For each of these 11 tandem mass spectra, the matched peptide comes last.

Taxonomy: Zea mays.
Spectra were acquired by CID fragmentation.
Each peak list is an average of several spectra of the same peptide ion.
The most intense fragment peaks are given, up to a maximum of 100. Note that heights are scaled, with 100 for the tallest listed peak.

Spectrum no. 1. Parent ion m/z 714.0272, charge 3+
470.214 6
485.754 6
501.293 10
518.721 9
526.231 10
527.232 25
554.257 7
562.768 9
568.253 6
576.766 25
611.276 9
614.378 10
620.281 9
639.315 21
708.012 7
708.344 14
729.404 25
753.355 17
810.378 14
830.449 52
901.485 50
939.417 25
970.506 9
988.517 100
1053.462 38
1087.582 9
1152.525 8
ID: AHGPYINGENVSATDLSLGPK (firm, 99%)
Calculated monoisotopic mass: 2139.0596 Da
Explained intensity: 97%
What each peak is:
| m/z | ion |
|---|---|
| 501.293 | y5+ |
| 614.378 | y6+ |
| 729.404 | y7+ |
| 830.449 | y8+ |
| 901.485 | y9+ |
| 988.517 | y10+ |
| 1087.582 | y11+ |
| 526.231 | b5+ |
| 639.315 | b6+ |
| 753.355 | b7+ |
| 810.378 | b8+ |
| 939.417 | b9+ |
| 470.214 | b9++ |
| 1053.462 | b10+ |
| 527.232 | b10++ |
| 1152.525 | b11+ |
| 576.766 | b11++ |
| 620.281 | b12++ |
| 970.506 | y10-H2O+ |
| 485.754 | y10-H2O++ |
| 518.721 | b10-NH3++ |
| 568.253 | b11-NH3++ |
| 611.276 | b12-H2O++ |
| 708.012 | parent-H2O+++ |
| 708.344 | parent-NH3+++ |

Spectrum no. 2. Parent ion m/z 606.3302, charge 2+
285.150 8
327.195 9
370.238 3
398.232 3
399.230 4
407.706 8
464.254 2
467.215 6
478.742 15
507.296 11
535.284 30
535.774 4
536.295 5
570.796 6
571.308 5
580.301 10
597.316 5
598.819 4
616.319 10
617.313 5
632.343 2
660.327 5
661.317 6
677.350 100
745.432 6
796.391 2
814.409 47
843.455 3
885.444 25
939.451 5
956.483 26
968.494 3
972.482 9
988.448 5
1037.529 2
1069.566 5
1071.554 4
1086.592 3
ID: AAIAAHPLYER (firm, 99%)
Calculated monoisotopic mass: 1210.6459 Da
Explained intensity: 83%
What each peak is:
| m/z | ion |
|---|---|
| 467.215 | y3+ |
| 580.301 | y4+ |
| 677.350 | y5+ |
| 814.409 | y6+ |
| 407.706 | y6++ |
| 885.444 | y7+ |
| 956.483 | y8+ |
| 478.742 | y8++ |
| 1069.566 | y9+ |
| 570.796 | y10++ |
| 327.195 | b4+ |
| 398.232 | b5+ |
| 535.284 | b6+ |
| 632.343 | b7+ |
| 745.432 | b8+ |
| 1037.529 | b10+ |
| 660.327 | y5-NH3+ |
| 796.391 | y6-H2O+ |
| 939.451 | y8-NH3+ |
| 370.238 | a5+ |
| 507.296 | a6+ |
| 597.316 | parent-H2O++ |
| 536.295 | b6+ M+1 |
| 571.308 | y10++ M+1 |

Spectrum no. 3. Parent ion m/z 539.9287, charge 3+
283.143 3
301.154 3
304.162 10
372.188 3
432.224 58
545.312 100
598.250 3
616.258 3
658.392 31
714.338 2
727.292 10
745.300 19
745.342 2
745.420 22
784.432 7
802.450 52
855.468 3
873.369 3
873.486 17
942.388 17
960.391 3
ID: ATQADEEAGSLLQER (firm, 99%)
Calculated monoisotopic mass: 1616.7642 Da
Explained intensity: 99%
What each peak is:
| m/z | ion |
|---|---|
| 304.162 | y2+ |
| 432.224 | y3+ |
| 545.312 | y4+ |
| 658.392 | y5+ |
| 745.420 | y6+ |
| 802.450 | y7+ |
| 873.486 | y8+ |
| 301.154 | b3+ |
| 372.188 | b4+ |
| 616.258 | b6+ |
| 745.300 | b7+ |
| 873.369 | b9+ |
| 960.391 | b10+ |
| 784.432 | y7-H2O+ |
| 855.468 | y8-H2O+ |
| 714.338 | y13-H2O++ |
| 283.143 | b3-H2O+ |
| 598.250 | b6-H2O+ |
| 727.292 | b7-H2O+ |
| 942.388 | b10-H2O+ |

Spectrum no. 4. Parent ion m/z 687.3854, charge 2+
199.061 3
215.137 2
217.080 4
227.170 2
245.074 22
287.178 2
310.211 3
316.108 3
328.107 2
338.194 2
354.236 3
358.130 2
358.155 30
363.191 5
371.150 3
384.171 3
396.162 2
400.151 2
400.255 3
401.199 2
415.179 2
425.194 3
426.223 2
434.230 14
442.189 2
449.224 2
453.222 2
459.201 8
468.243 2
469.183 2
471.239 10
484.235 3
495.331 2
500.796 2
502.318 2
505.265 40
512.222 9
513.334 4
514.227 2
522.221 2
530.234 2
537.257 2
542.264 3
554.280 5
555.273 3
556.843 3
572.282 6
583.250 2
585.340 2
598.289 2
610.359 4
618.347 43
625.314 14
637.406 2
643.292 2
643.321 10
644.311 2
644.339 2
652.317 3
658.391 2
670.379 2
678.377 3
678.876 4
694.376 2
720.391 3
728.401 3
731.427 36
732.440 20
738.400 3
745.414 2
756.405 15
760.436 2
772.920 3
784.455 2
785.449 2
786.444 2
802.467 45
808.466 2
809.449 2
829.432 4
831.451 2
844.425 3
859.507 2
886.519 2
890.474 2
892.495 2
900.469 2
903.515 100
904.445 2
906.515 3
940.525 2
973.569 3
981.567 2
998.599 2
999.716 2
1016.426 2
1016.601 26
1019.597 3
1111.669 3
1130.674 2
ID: DELLTALLAATSR (firm, 99%)
Calculated monoisotopic mass: 1372.7562 Da
Explained intensity: 72%
What each peak is:
| m/z | ion |
|---|---|
| 363.191 | y3+ |
| 434.230 | y4+ |
| 505.265 | y5+ |
| 618.347 | y6+ |
| 731.427 | y7+ |
| 802.467 | y8+ |
| 903.515 | y9+ |
| 1016.601 | y10+ |
| 245.074 | b2+ |
| 358.155 | b3+ |
| 471.239 | b4+ |
| 572.282 | b5+ |
| 643.321 | b6+ |
| 756.405 | b7+ |
| 940.525 | b9+ |
| 784.455 | y8-H2O+ |
| 785.449 | y8-NH3+ |
| 1111.669 | y11-H2O+ |
| 554.280 | b5-H2O+ |
| 625.314 | b6-H2O+ |
| 738.400 | b7-H2O+ |
| 217.080 | a2+ |
| 728.401 | a7+ |
| 678.377 | parent-H2O++ |
| 215.137 | int. LT |
| 227.170 | int. LL |
| 678.876 | parent-H2O++ M+1 |
| 732.440 | y7+ M+1 |

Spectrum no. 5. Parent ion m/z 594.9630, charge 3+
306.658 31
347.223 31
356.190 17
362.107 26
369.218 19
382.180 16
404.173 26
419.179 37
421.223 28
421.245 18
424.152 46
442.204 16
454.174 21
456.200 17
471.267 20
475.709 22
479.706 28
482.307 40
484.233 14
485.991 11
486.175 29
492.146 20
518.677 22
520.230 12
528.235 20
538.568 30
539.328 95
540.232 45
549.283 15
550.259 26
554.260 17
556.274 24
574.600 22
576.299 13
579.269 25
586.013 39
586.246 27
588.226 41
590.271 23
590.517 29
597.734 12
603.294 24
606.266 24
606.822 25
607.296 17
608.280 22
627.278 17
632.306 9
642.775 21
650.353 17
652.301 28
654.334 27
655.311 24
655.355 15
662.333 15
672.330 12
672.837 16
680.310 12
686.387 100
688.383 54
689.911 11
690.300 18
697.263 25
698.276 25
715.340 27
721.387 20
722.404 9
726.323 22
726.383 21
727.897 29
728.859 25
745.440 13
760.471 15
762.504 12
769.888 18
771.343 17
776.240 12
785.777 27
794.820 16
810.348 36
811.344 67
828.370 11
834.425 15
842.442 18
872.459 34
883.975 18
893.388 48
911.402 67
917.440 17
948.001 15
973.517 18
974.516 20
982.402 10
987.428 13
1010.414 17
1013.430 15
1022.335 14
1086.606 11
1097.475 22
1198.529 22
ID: DHGNIC[Carbamidomethyl]ITWFGPIPR (firm, 99%)
Calculated monoisotopic mass: 1781.8672 Da
Explained intensity: 28%
What each peak is:
| m/z | ion |
|---|---|
| 482.307 | y4+ |
| 539.328 | y5+ |
| 686.387 | y6+ |
| 872.459 | y7+ |
| 973.517 | y8+ |
| 1086.606 | y9+ |
| 834.425 | y14++ |
| 424.152 | b4+ |
| 697.263 | b6+ |
| 810.348 | b7+ |
| 911.402 | b8+ |
| 456.200 | b8++ |
| 1097.475 | b9+ |
| 728.859 | y12-NH3++ |
| 893.388 | b8-H2O+ |
| 540.232 | b9-H2O++ |
| 642.775 | b11-NH3++ |
| 974.516 | y8+ M+1 |

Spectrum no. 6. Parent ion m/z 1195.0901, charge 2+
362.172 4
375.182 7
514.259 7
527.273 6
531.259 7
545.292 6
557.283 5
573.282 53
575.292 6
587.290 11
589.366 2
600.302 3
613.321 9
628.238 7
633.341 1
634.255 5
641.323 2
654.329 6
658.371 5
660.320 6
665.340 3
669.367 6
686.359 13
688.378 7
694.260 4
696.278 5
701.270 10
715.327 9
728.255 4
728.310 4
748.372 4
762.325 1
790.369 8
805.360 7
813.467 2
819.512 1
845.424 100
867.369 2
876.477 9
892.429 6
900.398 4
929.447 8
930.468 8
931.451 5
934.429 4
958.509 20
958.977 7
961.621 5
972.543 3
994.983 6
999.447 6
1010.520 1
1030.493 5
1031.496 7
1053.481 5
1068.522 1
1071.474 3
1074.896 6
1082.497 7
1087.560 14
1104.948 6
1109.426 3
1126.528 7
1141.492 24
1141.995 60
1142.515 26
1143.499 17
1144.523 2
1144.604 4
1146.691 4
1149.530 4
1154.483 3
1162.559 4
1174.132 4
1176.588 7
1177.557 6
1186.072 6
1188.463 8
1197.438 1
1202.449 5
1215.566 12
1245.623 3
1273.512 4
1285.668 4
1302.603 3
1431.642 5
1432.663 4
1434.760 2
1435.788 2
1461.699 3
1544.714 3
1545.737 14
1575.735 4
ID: DSTVAVIQDTNASELPNTEVTGK (firm, 99%)
Calculated monoisotopic mass: 2388.1656 Da
Explained intensity: 37%
What each peak is:
| m/z | ion |
|---|---|
| 748.372 | y7+ |
| 845.424 | y8+ |
| 958.509 | y9+ |
| 1087.560 | y10+ |
| 1245.623 | y12+ |
| 1575.735 | y15+ |
| 573.282 | b6+ |
| 686.359 | b7+ |
| 929.447 | b9+ |
| 1030.493 | b10+ |
| 1144.523 | b11+ |
| 1215.566 | b12+ |
| 1302.603 | b13+ |
| 1431.642 | b14+ |
| 1544.714 | b15+ |
| 1126.528 | b11-H2O+ |
| 545.292 | a6+ |
| 658.371 | a7+ |
| 1186.072 | parent-H2O++ |
| 1432.663 | b14+ M+1 |

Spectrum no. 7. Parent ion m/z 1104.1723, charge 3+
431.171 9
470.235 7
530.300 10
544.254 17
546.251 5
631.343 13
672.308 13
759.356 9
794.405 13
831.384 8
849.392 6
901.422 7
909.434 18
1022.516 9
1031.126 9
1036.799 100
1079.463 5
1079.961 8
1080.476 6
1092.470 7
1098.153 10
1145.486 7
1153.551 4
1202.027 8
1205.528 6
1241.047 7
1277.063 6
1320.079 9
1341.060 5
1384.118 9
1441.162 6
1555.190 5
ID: AMPMLQSAADLSAHTTATDDEMLDYTNQLR (good, 90%)
Calculated monoisotopic mass: 3309.4952 Da
Explained intensity: 79%
What each peak is:
| m/z | ion |
|---|---|
| 530.300 | y4+ |
| 631.343 | y5+ |
| 794.405 | y6+ |
| 909.434 | y7+ |
| 1022.516 | y8+ |
| 1153.551 | y9+ |
| 1205.528 | y21++ |
| 1241.047 | y22++ |
| 1320.079 | y24++ |
| 1384.118 | y25++ |
| 1036.799 | y28+++ |
| 1080.476 | y29+++ |
| 431.171 | b4+ |
| 544.254 | b5+ |
| 672.308 | b6+ |
| 901.422 | b9+ |
| 849.392 | b17++ |
| 1079.463 | b21++ |
| 1098.153 | parent-H2O+++ |
| 470.235 | int. PMLQ |
| 1079.961 | b21++ M+1 |

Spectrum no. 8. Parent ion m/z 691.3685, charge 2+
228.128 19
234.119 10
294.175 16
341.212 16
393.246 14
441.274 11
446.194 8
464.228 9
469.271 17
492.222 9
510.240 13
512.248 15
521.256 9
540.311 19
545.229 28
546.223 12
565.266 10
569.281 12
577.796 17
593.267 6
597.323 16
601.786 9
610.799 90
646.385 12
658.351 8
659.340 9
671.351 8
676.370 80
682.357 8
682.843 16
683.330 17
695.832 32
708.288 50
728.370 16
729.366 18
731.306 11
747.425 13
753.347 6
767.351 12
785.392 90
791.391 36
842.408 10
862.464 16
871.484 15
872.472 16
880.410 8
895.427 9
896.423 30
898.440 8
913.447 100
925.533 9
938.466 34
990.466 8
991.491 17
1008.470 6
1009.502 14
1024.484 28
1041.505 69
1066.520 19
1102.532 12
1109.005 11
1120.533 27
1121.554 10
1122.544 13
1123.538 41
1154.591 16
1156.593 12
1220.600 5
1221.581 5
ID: AGVLQQGGMFVFK (firm, 99%)
Calculated monoisotopic mass: 1380.7224 Da
Explained intensity: 40%
What each peak is:
| m/z | ion |
|---|---|
| 294.175 | y2+ |
| 393.246 | y3+ |
| 540.311 | y4+ |
| 671.351 | y5+ |
| 728.370 | y6+ |
| 785.392 | y7+ |
| 913.447 | y8+ |
| 1041.505 | y9+ |
| 521.256 | y9++ |
| 1154.591 | y10+ |
| 577.796 | y10++ |
| 228.128 | b3+ |
| 341.212 | b4+ |
| 469.271 | b5+ |
| 597.323 | b6+ |
| 842.408 | b9+ |
| 896.423 | y8-NH3+ |
| 1024.484 | y9-NH3+ |
| 569.281 | y10-NH3++ |
| 441.274 | a5+ |
| 682.357 | parent-H2O++ |
| 682.843 | parent-NH3++ |

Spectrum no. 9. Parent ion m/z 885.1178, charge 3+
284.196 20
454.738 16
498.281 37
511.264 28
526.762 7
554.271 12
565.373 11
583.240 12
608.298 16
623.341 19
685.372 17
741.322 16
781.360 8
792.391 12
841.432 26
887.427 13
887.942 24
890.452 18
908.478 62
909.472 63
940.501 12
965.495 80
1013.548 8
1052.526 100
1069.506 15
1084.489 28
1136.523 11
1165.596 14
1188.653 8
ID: ALVVDPVM[Oxidation]VSTSGDTLSGPSTLATYR (good, 90%)
Calculated monoisotopic mass: 2652.3316 Da
Explained intensity: 69%
What each peak is:
| m/z | ion |
|---|---|
| 623.341 | y5+ |
| 908.478 | y8+ |
| 454.738 | y8++ |
| 965.495 | y9+ |
| 1052.526 | y10+ |
| 526.762 | y10++ |
| 1165.596 | y11+ |
| 284.196 | b3+ |
| 498.281 | b5+ |
| 841.432 | b8+ |
| 940.501 | b9+ |
| 890.452 | y8-H2O+ |
| 1069.506 | y21-H2O++ |
| 909.472 | y8+ M+1 |

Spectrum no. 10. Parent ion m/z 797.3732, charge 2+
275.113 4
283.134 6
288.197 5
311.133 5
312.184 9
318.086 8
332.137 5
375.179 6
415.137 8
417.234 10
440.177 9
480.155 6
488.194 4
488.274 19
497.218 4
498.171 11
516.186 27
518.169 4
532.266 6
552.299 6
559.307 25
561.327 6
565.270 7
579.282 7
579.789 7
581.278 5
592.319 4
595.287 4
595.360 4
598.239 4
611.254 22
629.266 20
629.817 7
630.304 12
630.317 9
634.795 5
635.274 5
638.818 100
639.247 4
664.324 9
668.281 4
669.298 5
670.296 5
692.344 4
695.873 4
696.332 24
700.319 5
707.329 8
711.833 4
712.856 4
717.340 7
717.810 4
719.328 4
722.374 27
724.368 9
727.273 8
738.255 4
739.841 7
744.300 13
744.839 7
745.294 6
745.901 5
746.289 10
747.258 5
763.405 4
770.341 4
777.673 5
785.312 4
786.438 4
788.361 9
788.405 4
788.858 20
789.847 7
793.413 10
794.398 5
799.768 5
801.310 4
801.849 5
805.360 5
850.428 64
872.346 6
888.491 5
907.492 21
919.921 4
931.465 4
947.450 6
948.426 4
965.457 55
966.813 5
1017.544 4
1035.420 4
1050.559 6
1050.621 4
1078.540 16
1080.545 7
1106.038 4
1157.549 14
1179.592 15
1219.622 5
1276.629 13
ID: DSDPTLDGAYAAELR (firm, 99%)
Calculated monoisotopic mass: 1592.7318 Da
Explained intensity: 61%
What each peak is:
| m/z | ion |
|---|---|
| 288.197 | y2+ |
| 417.234 | y3+ |
| 488.274 | y4+ |
| 559.307 | y5+ |
| 722.374 | y6+ |
| 793.413 | y7+ |
| 850.428 | y8+ |
| 965.457 | y9+ |
| 1078.540 | y10+ |
| 1179.592 | y11+ |
| 1276.629 | y12+ |
| 638.818 | y12++ |
| 696.332 | y13++ |
| 739.841 | y14++ |
| 318.086 | b3+ |
| 415.137 | b4+ |
| 516.186 | b5+ |
| 629.266 | b6+ |
| 744.300 | b7+ |
| 801.310 | b8+ |
| 872.346 | b9+ |
| 1035.420 | b10+ |
| 947.450 | y9-H2O+ |
| 948.426 | y9-NH3+ |
| 581.278 | y11-H2O++ |
| 629.817 | y12-H2O++ |
| 630.317 | y12-NH3++ |
| 498.171 | b5-H2O+ |
| 611.254 | b6-H2O+ |
| 488.194 | a5+ |
| 788.361 | parent-H2O++ |
| 788.858 | parent-NH3++ |
| 312.184 | int. PTL |
| 745.294 | b7+ M+1 |

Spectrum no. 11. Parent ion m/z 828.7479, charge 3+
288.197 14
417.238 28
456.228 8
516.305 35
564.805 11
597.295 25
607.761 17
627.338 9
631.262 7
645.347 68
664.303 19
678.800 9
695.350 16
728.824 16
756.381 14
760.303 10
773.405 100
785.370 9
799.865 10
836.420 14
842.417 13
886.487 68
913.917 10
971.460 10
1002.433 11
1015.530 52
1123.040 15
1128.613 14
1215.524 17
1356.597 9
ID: AAPPPYPAAFEDELELQEVELR (firm, 99%)
Calculated monoisotopic mass: 2483.2220 Da
Explained intensity: 73%
What each peak is:
| m/z | ion |
|---|---|
| 288.197 | y2+ |
| 417.238 | y3+ |
| 516.305 | y4+ |
| 645.347 | y5+ |
| 773.405 | y6+ |
| 886.487 | y7+ |
| 1015.530 | y8+ |
| 1128.613 | y9+ |
| 564.805 | y9++ |
| 1123.040 | y19++ |
| 597.295 | b6+ |
| 836.420 | b9+ |
| 1356.597 | b13+ |
| 627.338 | y5-H2O+ |
| 756.381 | y6-NH3+ |
| 631.262 | int. PAAFED |